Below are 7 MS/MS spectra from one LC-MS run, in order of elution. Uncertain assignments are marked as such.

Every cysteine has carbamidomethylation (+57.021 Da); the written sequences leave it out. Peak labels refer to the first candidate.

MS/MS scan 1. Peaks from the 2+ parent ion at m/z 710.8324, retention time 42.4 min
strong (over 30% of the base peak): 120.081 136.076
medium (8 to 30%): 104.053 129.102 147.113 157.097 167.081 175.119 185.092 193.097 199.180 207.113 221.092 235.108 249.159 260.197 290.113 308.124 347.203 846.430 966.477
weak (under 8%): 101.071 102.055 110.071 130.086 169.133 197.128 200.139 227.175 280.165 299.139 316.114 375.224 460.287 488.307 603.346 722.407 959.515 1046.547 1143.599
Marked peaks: 147.113 y1+; 260.197 y2+; 375.224 y3+; 488.307 y4+; 722.407 y6+; 966.477 y8+; 221.092 b2+; 308.124 b3+; 129.102 y1-H2O+; 130.086 y1-NH3+; 290.113 b3-H2O+; 193.097 a2+; 207.113 internal-SF-CO; 235.108 internal-SF; 316.114 internal-DEA; 102.055 imm E; 120.081 imm F; 136.076 imm Y
Candidate: YGSFDEAYLDLK
Probability: 99%
Calculated mass: 1419.6558 Da
Residues whose order the peaks leave open: Y1-G2, D5-E6, A7-Y8

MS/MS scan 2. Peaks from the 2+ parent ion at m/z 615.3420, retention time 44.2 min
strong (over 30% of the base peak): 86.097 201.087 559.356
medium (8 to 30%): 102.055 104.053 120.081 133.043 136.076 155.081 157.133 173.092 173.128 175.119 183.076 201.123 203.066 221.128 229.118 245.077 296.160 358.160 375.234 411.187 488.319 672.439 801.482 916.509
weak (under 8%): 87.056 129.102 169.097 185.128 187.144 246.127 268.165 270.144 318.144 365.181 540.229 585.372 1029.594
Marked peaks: 175.119 y1+; 375.234 y3+; 488.319 y4+; 559.356 y5+; 672.439 y6+; 801.482 y7+; 916.509 y8+; 1029.594 y9+; 201.087 b2+; 183.076 b2-H2O+; 296.160 b3-H2O+; 411.187 b4-H2O+; 540.229 b5-H2O+; 102.055 a1+; 173.092 a2+; 157.133 internal-AL-CO; 173.128 internal-LS-CO; 185.128 internal-AL; 201.123 internal-LS; 229.118 internal-LD; 245.077 internal-DE; 358.160 internal-LDE; 86.097 imm L/I
Candidate: EALDELALSIR
Probability: 99%
Calculated mass: 1228.6663 Da
Residues whose order the peaks leave open: E1-A2, S9-I10

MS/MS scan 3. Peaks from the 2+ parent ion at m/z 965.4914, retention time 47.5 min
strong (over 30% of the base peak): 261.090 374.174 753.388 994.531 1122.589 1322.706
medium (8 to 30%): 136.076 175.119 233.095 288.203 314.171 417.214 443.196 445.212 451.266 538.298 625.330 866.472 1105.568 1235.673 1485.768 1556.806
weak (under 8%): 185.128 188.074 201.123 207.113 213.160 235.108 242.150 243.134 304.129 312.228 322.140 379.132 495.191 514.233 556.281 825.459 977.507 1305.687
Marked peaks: 175.119 y1+; 288.203 y2+; 451.266 y3+; 538.298 y4+; 625.330 y5+; 753.388 y6+; 866.472 y7+; 994.531 y8+; 1122.589 y9+; 1235.673 y10+; 1322.706 y11+; 1485.768 y12+; 1556.806 y13+; 261.090 b2+; 374.174 b3+; 445.212 b4+; 977.507 y8-NH3+; 1105.568 y9-NH3+; 1305.687 y11-NH3+; 233.095 a2+; 417.214 a4+; 185.128 internal-IA; 201.123 internal-SL; 207.113 internal-AY-CO; 235.108 internal-AY; 242.150 internal-LQ; 243.134 internal-EI; 304.129 internal-AYS-H2O; 314.171 internal-EIA; 322.140 internal-AYS; 136.076 imm Y
Candidate: MEIAYSLQQIQSSYIR
Probability: 99%
Calculated mass: 1928.9666 Da
Residues whose order the peaks leave open: M1-E2

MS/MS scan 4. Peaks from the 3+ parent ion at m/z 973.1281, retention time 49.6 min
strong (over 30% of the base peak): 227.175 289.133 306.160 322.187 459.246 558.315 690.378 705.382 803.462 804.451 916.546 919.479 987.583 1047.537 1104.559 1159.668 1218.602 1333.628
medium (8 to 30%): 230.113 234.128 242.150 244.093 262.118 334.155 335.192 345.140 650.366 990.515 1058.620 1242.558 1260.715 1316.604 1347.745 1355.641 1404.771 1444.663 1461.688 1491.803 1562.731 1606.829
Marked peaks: 322.187 y2+; 459.246 y3+; 558.315 y4+; 705.382 y5+; 804.451 y6+; 919.479 y7+; 990.515 y8+; 1047.537 y9+; 1104.559 y10+; 1218.602 y11+; 1333.628 y12+; 1461.688 y13+; 1562.731 y14+; 334.155 b2+; 1242.558 b10+; 1355.641 b11+; 1316.604 y12-NH3+; 1444.663 y13-NH3+; 306.160 a2+; 230.113 internal-TQ; 244.093 internal-NE; 262.118 internal-FN; 345.140 internal-TQD
Candidate: WFNEEKGFGFITQDNGGADVFVHFR
Probability: 99%
Calculated mass: 2916.3620 Da
Residues whose order the peaks leave open: W1-F2, N3-F10, F24-R25

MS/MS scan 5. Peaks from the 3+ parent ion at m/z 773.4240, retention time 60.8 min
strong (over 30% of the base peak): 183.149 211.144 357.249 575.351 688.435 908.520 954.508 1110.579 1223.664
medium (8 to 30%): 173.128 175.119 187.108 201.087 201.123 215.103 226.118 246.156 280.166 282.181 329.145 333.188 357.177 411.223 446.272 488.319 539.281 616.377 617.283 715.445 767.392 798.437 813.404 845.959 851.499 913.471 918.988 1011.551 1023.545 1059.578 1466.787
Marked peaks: 175.119 y1+; 488.319 y4+; 575.351 y5+; 688.435 y6+; 851.499 y7+; 908.520 y8+; 1023.545 y9+; 1110.579 y10+; 1223.664 y11+; 1466.787 y13+; 918.988 y16++; 954.508 y17++; 1059.578 y19++; 201.123 b2+; 845.959 y15-NH3++; 280.166 b3-H2O+; 173.128 a2+; 183.149 internal-PI-CO; 201.087 internal-AE; 211.144 internal-PI; 282.181 internal-PIA; 329.145 internal-AEQ; 357.177 internal-QLD; 411.223 internal-PIAE; 539.281 internal-PIAEQ
Candidate: LSPIAEQLDKISDGYISSLLR
Probability: 99%
Calculated mass: 2317.2529 Da
Residues whose order the peaks leave open: L1-S2, P3-I4, E6-L8, D9-K10, S18-L20
Looks chimeric with: HGFAGFPVVTETNELVGIITGR [z=3] - 333.188 y3+; 446.272 y4+; 616.377 y6+; 617.283 b6+; 715.445 y7+; 813.404 b8+

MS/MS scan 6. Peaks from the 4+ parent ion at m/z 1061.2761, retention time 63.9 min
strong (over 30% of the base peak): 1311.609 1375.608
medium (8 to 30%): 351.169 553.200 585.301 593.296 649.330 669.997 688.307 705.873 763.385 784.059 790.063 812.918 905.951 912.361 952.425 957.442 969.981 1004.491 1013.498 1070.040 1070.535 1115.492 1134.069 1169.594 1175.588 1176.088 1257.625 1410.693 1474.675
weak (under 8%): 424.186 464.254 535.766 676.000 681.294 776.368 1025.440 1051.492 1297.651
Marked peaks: 351.169 y3+; 464.254 y4+; 593.296 y5+; 952.425 y8+; 1115.492 y9+; 1375.608 y11+; 688.307 y11++; 1474.675 y12+; 553.200 b5+; 681.294 b6+; 957.442 b8+; 1070.535 b9+; 535.766 b9++; 1169.594 b10+; 585.301 b10++; 1297.651 b11+; 649.330 b11++; 705.873 b12++; 763.385 b13++; 812.918 b14++; 905.951 b16++; 969.981 b17++; 1013.498 b18++; 676.000 b18+++; 1070.040 b19++; 1134.069 b20++; 790.063 b21+++; 1051.492 y9-CH4SO+; 1311.609 y11-CH4SO+; 776.368 b7-H2O+; 1004.491 b18-H2O++; 1175.588 b21-H2O++; 1176.088 b21-NH3++; 424.186 internal-PYY
Candidate: HDNADKLYIVQIDVGEQSLQTVTSLVPYYTEEELM[+15.9949]GK
Probability: 99%
Calculated mass: 4241.0726 Da
Residues whose order the peaks leave open: H1-D5, L7-Y8, G15-E16, V22-L25, P27-Y28, T30-E32, M35-K37

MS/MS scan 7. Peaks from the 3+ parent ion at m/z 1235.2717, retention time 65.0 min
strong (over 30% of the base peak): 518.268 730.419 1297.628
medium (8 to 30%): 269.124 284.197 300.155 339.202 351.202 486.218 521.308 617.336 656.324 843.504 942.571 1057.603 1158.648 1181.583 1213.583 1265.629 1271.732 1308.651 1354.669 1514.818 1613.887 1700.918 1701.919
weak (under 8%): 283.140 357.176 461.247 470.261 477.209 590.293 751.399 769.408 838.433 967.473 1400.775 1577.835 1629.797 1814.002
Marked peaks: 351.202 y3+; 521.308 y5+; 751.399 y7+; 967.473 y9+; 1308.651 y12+; 1577.835 y14+; 1213.583 y21++; 1297.628 y23++; 300.155 b3+; 1181.583 y21-CH4SO++; 1265.629 y23-CH4SO++; 269.124 internal-GPN; 283.140 internal-GPQ; 339.202 internal-PQL
Candidate: GELFGPNGPQLPAPNMLM[+15.9949]MDRIPLMSETEGLFGK
Probability: 35%
Alternatives: GELFGPNGPQLPAPNM[+15.9949]LMMDRIPLMSETEGLFGK (30%); GELFGPNGPQLPAPNMLMM[+15.9949]DRIPLMSETEGLFGK (25%)
Positional isomers that this scan does not fully resolve.

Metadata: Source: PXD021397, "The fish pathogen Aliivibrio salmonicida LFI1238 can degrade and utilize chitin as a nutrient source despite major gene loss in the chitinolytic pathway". Source organism: Aliivibrio salmonicida LFI1238. Sample conditions: strain: LFI1238; medium: minimal medium with 1% beta-chitin as sole carbon source; time: mid-exponential phase. Proteins were digested with trypsin. MS2 spectra: HCD, acquired on Q Exactive.